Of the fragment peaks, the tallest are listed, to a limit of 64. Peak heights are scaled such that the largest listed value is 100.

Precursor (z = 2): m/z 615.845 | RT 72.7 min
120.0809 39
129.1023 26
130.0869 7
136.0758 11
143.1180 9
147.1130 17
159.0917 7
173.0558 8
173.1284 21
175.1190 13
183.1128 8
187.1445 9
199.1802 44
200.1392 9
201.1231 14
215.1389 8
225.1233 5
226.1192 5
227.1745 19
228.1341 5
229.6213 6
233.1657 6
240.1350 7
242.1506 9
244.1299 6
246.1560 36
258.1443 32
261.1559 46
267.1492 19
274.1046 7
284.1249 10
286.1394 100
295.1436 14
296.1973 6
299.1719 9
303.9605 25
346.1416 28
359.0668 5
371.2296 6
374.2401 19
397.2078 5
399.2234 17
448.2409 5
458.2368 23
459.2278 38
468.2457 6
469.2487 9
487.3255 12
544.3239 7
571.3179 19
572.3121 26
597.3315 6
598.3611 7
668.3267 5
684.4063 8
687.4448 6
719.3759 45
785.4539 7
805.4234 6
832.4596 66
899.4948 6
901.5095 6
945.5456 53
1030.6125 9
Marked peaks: 129.1023: y1-H2O, 130.0869: y1-NH3, 147.1130: y1, 173.0558: b2, 199.1802: int. II-CO, 200.1392: int. IN-CO, 227.1745: int. II, 228.1341: int. IN, 244.1299: y2-NH3, 258.1443: a3, 261.1559: y2, 286.1394: b3, 346.1416: int. LCE, 371.2296: a4, 374.2401: y3, 399.2234: b4, 459.2278: int. ILCE, 487.3255: y4, 598.3611: y5-H2O, 719.3759: y6, 832.4596: y7, 945.5456: y8
Candidates: {"DGIILCELINK": "near certain"}
Modifications: none | Monoisotopic mass: 1229.6690 Da | Explained intensity: 57% | Bonds covered: 8 of 10 | From protein: Calponin-3 (CNN3, Q15417) | Protein positions: 54-64 | Neutral mass: 1229.675 Da | Stretches of unproven order: D1-G2, C6-E7

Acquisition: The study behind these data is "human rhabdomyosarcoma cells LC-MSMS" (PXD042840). Material from Homo sapiens was analysed. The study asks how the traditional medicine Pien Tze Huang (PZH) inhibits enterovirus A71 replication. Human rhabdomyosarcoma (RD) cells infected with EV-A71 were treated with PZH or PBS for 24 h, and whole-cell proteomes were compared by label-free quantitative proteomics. Sample details: run type: blank. Proteolysis was carried out with trypsin. Data were collected with HCD fragmentation on Q Exactive HF.